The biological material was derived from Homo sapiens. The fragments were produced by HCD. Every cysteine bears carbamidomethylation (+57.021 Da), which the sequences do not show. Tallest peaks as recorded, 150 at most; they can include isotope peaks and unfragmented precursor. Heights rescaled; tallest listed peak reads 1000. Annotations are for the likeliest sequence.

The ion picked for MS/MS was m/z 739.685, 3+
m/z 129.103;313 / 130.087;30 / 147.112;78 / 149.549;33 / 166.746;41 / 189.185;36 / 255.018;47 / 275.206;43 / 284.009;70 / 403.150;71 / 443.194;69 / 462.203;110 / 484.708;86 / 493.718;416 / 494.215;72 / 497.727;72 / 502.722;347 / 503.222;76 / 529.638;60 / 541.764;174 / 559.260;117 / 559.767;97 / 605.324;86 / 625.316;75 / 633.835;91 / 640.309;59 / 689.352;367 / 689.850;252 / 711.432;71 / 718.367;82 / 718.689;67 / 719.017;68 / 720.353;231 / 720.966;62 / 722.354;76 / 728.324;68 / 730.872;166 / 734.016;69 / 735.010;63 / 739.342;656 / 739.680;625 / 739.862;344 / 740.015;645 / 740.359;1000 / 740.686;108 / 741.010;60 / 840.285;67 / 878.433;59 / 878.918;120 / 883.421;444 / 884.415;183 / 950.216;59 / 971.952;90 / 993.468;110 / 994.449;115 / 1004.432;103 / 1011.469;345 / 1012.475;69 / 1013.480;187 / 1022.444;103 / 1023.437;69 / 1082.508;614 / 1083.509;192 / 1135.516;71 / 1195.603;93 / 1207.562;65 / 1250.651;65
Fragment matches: [(147.112, "y1 +K"), (275.206, "y2 +K"), (605.324, "y5 +NES"), (720.353, "y6 +D"), (883.421, "y7 +Y"), (1011.469, "y8 +Q"), (1082.508, "y9 +A"), (541.764, "y9²⁺"), (1195.603, "y10 +L"), (878.433, "y16²⁺"), (462.203, "b4"), (559.260, "b5 +P"), (1022.444, "b10"), (1135.516, "b11 +L"), (129.103, "y1-H2O"), (130.087, "y1-NH3"), (993.468, "y8-H2O"), (994.449, "y8-NH3"), (497.727, "y8-NH3²⁺"), (640.309, "y11-NH3²⁺"), (1004.432, "b10-H2O"), (502.722, "b10-H2O²⁺"), (734.016, "precursor-NH3³⁺"), (739.680, "precursor³⁺"), (503.222, "b10-H2O²⁺ M+1"), (740.015, "precursor³⁺ M+1"), (1012.475, "y8 M+1"), (1083.509, "y9 M+1")]
Likeliest peptide: KM[Oxidation]DAPSSSTTLAQYDNESKK
Reliability: 99%
Molecular formula: C91H149N25O37S; Calculated monoisotopic mass: 2216.0267 Da; Bonds covered: 10 of 19; Protein match: Cytoplasmic tyrosine-protein kinase BMX (BMX, P51813); Position in protein: 181-200; Order not shown by the fragments: K1-A4, S6-T10, N16-S18